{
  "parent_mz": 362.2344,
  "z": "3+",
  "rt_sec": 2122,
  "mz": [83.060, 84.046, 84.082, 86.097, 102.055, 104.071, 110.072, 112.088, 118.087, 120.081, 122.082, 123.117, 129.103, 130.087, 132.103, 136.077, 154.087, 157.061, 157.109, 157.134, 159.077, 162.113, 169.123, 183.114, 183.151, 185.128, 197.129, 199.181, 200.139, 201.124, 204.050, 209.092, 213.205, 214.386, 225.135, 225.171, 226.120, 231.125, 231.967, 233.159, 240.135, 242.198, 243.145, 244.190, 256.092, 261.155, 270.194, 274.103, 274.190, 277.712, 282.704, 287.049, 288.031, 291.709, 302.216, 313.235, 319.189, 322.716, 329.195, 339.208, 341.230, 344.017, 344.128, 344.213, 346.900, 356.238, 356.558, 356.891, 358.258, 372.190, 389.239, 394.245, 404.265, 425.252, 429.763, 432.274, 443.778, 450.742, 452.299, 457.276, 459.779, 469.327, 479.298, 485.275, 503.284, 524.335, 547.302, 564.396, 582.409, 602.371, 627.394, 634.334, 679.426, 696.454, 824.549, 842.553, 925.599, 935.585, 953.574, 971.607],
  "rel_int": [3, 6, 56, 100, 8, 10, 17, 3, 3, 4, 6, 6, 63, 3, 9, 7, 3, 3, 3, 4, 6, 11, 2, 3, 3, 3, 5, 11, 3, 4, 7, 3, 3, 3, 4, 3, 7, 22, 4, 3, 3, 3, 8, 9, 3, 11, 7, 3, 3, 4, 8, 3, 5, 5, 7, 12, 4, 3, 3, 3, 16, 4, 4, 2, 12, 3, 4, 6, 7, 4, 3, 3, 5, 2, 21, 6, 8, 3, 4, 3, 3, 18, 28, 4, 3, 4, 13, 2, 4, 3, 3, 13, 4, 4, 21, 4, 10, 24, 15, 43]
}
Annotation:
y1 +L 132.103
y3 +KE 389.239
y4 +N 503.284
b2 +RL 270.194
b3 +A 341.230
b4 +K 469.327
b5 +L 582.409
b5^2+ 291.709
b6 +N 696.454
b7 +K 824.549
y4-H2O 485.275
b3-H2O^2+ 162.113
b4-NH3 452.299
b5-H2O 564.396
b5-H2O^2+ 282.704
b6-NH3 679.426
b7-NH3^2+ 404.265
b8-H2O 935.585
a2 242.198
a3 313.235
precursor-NH3^3+ 356.558
internal NKE 372.190
E-H2O immonium 84.046
K-NH3 immonium 84.082
L/I immonium 86.097
E immonium 102.055
R-NH3 immonium 112.088
Ranked matches:
  RLAKLNKEL, confident, 99%
Theoretical neutral mass: 1083.6764 Da | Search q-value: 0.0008 | Stretches of unproven order: R1-L2

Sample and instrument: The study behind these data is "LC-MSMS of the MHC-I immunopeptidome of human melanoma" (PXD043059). The sample derives from Homo sapiens. No protease step here; the peptides were measured undigested. Measurements were performed with orbitrap as the instrument.